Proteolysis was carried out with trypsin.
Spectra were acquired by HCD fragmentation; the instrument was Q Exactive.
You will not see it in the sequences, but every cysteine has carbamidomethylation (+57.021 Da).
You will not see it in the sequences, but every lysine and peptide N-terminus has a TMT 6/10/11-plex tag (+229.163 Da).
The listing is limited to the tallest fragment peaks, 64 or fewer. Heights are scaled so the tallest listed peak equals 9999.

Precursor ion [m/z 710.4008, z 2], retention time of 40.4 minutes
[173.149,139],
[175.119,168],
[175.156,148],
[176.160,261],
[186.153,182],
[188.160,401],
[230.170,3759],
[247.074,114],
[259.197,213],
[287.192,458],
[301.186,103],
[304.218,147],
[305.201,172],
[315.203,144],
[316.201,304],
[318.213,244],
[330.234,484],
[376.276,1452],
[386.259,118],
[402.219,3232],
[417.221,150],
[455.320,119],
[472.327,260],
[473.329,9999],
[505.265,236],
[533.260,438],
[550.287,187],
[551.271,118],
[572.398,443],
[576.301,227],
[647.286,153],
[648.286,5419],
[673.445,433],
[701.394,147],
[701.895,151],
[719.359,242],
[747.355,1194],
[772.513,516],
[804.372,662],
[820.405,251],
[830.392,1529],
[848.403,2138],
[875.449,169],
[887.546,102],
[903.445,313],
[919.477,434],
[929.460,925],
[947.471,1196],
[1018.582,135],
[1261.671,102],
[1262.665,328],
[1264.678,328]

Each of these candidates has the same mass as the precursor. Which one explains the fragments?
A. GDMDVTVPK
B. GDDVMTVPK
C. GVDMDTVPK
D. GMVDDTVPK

GDMDVTVPK, listed as A. The matched b and y ions number 14 for A, 10 for B, 9 for C and 8 for D.

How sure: very strong, 99%
Assignments: 230.170 intact tag, 247.074 int. DM, 259.197 a1, 287.192 b1, 376.276 y1, 402.219 b2, 455.320 y2-H2O, 473.329 y2, 505.265 a3, 533.260 b3, 572.398 y3, 648.286 b4, 673.445 y4, 701.394 parent-H2O^2, 701.895 parent-H2O^2 M+1, 719.359 a5, 747.355 b5, 772.513 y5, 820.405 a6, 830.392 b6-H2O, 848.403 b6, 887.546 y6, 919.477 a7, 929.460 b7-H2O, 947.471 b7, 1018.582 y7